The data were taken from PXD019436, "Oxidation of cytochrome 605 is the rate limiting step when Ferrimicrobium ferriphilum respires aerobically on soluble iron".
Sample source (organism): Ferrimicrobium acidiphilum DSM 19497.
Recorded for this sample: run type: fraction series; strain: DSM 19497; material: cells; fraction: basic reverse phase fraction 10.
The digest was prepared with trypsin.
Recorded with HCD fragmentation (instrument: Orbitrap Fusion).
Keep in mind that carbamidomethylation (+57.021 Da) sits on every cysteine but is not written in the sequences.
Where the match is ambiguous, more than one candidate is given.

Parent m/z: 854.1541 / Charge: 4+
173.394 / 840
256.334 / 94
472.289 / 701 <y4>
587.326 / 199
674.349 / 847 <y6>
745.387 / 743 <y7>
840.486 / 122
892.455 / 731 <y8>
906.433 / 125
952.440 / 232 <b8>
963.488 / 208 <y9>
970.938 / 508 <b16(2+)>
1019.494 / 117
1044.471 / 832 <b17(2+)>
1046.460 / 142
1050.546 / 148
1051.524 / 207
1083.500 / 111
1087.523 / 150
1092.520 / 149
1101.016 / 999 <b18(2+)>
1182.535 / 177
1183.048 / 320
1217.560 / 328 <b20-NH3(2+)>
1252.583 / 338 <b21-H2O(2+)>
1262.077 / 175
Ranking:
1) NHDELTLEMVTDQEREFLYSAFASDPISR | 90%
Modified residues: none
Elemental formula: C148H225N39O52S
Error: -0.3 ppm
Matched intensity: 68%
Bonds covered: 9 of 28